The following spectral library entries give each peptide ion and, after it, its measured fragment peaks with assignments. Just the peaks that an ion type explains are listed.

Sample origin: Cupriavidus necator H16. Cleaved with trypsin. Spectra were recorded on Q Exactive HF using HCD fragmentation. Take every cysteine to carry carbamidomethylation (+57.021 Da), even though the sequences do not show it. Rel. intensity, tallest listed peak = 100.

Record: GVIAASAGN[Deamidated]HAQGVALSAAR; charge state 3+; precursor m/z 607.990
[
{129.1023, 89} <a2>
{157.0972, 27} <b2>
{175.1191, 38} <y1>
{228.1340, 15} <int(GVA)>
{270.1812, 93} <b3>
{310.1139, 19} <int(GN[Deamidated]H)>
{341.2185, 25} <b4>
{381.1512, 13} <int(AGN[Deamidated]H)>
{404.2250, 22} <y4>
{517.3103, 14} <y5>
{540.7998, 39} <y11++>
{588.3488, 29} <y6>
{598.3094, 18} <y12++>
{617.8182, 13} <b14++>
{626.8230, 55} <y13++>
{653.3351, 13} <b15++>
{662.3416, 35} <y14++>
{696.8531, 21} <y15-H2O++>
{705.8583, 100} <y15++>
{741.3765, 87} <y16++>
{744.4359, 53} <y8>
{767.8866, 22} <y17-H2O++>
{776.8951, 93} <y17++>
{833.4368, 16} <y18++>
{872.4993, 49} <y9>
{943.5328, 82} <y10>
]
Probability: 0.98